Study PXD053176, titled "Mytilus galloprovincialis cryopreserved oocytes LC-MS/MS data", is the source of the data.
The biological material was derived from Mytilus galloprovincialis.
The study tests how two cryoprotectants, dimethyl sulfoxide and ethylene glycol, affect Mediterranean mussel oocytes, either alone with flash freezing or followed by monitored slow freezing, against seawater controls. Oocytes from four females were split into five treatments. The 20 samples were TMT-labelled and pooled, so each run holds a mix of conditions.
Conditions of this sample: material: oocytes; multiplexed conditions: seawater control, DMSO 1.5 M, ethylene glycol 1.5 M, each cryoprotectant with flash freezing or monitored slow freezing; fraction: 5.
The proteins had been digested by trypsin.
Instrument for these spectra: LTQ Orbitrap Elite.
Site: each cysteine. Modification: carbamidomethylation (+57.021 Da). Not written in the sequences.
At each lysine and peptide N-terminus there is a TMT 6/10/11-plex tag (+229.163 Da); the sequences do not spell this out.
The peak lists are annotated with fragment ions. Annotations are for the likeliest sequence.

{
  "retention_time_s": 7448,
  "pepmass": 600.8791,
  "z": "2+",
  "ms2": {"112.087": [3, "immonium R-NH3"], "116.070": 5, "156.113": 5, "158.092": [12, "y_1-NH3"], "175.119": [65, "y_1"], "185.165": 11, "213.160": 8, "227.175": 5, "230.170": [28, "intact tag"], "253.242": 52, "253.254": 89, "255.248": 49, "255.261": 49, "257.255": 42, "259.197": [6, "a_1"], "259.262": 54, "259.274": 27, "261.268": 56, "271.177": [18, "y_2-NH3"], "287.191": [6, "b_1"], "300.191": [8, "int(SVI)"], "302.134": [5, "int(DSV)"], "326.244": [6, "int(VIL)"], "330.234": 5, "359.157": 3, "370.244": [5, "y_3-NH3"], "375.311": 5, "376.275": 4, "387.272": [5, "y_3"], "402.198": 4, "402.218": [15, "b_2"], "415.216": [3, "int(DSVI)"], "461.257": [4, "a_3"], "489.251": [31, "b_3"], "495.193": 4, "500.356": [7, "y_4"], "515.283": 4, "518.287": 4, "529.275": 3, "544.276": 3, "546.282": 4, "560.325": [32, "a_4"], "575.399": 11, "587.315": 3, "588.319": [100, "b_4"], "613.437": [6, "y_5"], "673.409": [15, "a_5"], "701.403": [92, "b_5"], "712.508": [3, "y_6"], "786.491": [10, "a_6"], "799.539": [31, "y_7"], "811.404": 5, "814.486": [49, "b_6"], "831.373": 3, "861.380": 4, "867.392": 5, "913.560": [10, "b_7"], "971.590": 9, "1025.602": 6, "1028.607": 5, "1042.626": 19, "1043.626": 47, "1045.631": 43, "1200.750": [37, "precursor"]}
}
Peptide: GDSVILVLR
Assignment confidence: 0.99
Modified residues: only the fixed ones
Formula: C51[13C]4H98N13[15N]O15
Calculated monoisotopic mass: 1199.7441 Da
Intensity explained: 48%
Backbone bonds with an ion: 8 of 8
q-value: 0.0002
Neutral mass: 1199.744 Da
Order not fixed by the main ion series: none